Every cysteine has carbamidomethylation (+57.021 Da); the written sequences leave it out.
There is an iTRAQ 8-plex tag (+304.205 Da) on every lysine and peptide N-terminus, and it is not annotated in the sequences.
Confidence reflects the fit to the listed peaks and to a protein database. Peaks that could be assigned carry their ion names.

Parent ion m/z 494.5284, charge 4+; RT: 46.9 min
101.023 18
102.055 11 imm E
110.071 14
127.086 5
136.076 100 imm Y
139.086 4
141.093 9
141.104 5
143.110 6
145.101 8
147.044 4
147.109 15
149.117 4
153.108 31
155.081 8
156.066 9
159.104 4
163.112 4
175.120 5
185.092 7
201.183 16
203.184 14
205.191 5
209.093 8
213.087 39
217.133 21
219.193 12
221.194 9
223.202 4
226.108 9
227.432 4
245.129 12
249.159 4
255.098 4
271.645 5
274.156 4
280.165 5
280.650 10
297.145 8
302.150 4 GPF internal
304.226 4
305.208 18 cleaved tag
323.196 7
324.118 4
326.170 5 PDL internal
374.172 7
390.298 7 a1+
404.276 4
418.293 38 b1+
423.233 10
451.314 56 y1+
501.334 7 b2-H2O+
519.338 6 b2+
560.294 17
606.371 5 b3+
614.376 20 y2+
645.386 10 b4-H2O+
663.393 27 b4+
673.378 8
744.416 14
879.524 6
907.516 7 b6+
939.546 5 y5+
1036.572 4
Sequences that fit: {"ITSGPFEPDLYK": "confident"}
Calculated mass: 1974.0924 Da | Precursor mass error: -4.0 ppm | Matched intensity: 43%

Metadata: Sample source (organism): Capra hircus. Experimental condition: strain: Anhui white goat; material: ovary; itraq mix: prepubertal and pubertal ovaries. Digest: trypsin. The instrument in this experiment was Q Exactive HF.